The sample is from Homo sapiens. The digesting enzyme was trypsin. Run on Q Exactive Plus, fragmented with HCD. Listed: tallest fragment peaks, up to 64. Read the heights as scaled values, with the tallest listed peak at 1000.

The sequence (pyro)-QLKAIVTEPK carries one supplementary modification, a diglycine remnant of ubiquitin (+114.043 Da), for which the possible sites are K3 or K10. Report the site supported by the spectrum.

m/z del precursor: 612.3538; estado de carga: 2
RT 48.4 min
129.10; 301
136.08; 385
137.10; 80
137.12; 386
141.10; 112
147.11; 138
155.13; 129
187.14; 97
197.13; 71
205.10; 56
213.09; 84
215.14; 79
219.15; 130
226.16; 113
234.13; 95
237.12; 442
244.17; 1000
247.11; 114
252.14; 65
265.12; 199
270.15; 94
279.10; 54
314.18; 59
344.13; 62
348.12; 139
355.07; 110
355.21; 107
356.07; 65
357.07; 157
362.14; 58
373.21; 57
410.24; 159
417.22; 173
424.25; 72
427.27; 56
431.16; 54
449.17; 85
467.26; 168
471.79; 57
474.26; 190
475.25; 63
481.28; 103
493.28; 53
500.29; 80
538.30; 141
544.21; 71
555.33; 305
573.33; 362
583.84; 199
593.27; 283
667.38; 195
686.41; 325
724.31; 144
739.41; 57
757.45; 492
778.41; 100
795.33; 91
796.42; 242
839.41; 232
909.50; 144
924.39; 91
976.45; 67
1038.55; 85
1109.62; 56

With the modification on K3 there is a fit to y2+ at 244.17, y5+ at 573.33 and y7+ at 757.45; with it on K10 there is not. It is on K3, making the peptide (pyro)-QLK(gg)AIVTEPK.

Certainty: 99%
Labelled peaks: y1+ 147.11, y2+ 244.17, y3+ 373.21, y4+ 474.26, y5+ 573.33, y6+ 686.41, y7+ 757.45, y8++ 500.29, b3+ 467.26, b4+ 538.30, y1-H2O+ 129.10, y2-H2O+ 226.16, a2+ 197.13, internal-LK(gg)A 427.27